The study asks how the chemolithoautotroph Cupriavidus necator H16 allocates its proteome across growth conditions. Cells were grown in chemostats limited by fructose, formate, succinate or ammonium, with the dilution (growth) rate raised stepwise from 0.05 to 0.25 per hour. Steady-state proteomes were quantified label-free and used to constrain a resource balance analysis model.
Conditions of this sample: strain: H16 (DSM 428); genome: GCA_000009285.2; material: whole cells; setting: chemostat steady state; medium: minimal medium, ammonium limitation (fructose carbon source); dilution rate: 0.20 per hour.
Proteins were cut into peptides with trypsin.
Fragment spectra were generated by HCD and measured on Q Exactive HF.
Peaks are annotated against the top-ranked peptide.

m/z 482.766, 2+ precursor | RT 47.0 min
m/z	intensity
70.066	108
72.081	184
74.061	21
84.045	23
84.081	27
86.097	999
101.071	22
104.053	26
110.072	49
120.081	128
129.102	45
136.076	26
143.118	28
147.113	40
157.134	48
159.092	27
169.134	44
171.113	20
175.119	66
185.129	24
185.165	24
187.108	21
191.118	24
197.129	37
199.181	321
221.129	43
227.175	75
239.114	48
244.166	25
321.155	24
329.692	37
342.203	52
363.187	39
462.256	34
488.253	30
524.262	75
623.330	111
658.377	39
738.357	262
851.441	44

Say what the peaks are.
y1 +R: 175.119
y3 +WY: 524.262
y4 +V: 623.330
y5 +D: 738.357
y6 +L: 851.441
b2 +LL: 227.175
b3 +D: 342.203
y2-NH3: 321.155
a2: 199.181
immonium V: 72.081
immonium L/I: 86.097
immonium Y: 136.076
immonium W: 159.092

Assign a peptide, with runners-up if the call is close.
LLDVWYR
Est. probability: 0.98
Other possibilities: n/a